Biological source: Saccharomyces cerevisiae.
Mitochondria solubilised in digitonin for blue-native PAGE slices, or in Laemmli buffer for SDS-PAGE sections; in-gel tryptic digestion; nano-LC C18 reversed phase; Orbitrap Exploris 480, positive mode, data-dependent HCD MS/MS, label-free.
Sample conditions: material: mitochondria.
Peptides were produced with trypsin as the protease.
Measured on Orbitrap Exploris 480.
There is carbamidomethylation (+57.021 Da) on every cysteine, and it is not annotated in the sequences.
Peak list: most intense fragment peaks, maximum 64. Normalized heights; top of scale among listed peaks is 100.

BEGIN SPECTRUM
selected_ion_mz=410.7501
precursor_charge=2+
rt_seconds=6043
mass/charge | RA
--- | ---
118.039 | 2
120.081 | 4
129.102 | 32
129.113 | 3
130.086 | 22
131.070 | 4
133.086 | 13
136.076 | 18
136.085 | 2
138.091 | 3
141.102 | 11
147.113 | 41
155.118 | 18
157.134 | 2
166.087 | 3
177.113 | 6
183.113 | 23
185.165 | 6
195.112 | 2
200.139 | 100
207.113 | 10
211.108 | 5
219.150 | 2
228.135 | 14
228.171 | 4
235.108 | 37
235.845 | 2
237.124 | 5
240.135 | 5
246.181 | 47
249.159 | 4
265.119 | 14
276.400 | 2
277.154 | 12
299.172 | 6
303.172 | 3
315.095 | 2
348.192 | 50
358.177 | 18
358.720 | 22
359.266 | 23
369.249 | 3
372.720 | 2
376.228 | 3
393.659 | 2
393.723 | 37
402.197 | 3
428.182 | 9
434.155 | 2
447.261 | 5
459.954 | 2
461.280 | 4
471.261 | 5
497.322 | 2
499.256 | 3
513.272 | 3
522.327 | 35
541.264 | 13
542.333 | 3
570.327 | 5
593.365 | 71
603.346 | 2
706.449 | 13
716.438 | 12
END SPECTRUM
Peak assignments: 147.113 y1 +K, 246.181 y2 +V, 359.266 y3 +L, 522.327 y4 +Y, 593.365 y5 +A, 706.449 y6 +L, 228.135 b2 +NL, 299.172 b3 +A, 129.102 y1-H2O, 130.086 y1-NH3, 228.171 y2-H2O, 211.108 b2-NH3, 200.139 a2, 207.113 int AY-CO, 235.108 int AY, 249.159 int YL-CO, 277.154 int YL, 348.192 int LAY, 447.261 int AYLV, 136.076 Y immonium
Sequence: NLAYLVK
Confidence in the match: 99%
Competing matches: none
Theoretical neutral mass: 819.4854 Da
Bond coverage: 6 of 6
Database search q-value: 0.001
Protein match: Probable 2-methylcitrate dehydratase (PDH1, Q12428)
Species: Saccharomyces cerevisiae
Neutral mass: 819.486 Da
Peptide ends: one end was not made by the enzyme